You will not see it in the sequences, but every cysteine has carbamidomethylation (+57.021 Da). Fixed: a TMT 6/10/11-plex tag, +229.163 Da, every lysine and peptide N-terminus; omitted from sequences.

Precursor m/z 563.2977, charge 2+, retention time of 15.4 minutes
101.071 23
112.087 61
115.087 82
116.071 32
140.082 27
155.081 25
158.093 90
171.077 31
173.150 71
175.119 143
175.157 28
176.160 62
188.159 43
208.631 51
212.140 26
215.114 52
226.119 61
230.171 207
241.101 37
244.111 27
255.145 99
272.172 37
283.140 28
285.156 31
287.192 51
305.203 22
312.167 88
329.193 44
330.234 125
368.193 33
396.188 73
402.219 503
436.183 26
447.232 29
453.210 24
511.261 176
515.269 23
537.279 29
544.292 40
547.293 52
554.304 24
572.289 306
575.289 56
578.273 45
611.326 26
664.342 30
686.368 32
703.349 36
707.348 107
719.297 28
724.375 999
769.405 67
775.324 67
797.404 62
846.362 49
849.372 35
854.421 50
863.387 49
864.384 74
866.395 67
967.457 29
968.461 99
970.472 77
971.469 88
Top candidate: GDP[+15.9949]GPQGPR
Confidence: 90%
Elemental formula: C44[13C]4H77N14[15N]O16
Theoretical neutral mass: 1124.5777 Da
Precursor error: +2.8 ppm
Intensity explained: 64%
Precursor neutral mass: 1124.581 Da
Fragment annotation: imm Q at 101.07, imm R-NH3 at 112.09, int. GP at 155.08, y1-NH3 at 158.09, int. P[+15.9949]G at 171.08, y1 at 175.12, int. PQ at 226.12, whole tag at 230.17, y2-NH3 at 255.15, y2 at 272.17, int. GPQ at 283.14, b1 at 287.19, y3-NH3 at 312.17, y3 at 329.19, int. P[+15.9949]GPQ at 396.19, b2 at 402.22, int. P[+15.9949]GPQG at 453.21, b3 at 515.27, y5-NH3 at 537.28, a4 at 544.29, y5 at 554.30, b4 at 572.29, y6 at 611.33, y7-NH3 at 707.35, y7 at 724.38, a6 at 769.41, b6 at 797.40, b7 at 854.42

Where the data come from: Material from Mus musculus was analysed. Digest: trypsin. Data were collected on Q Exactive HF.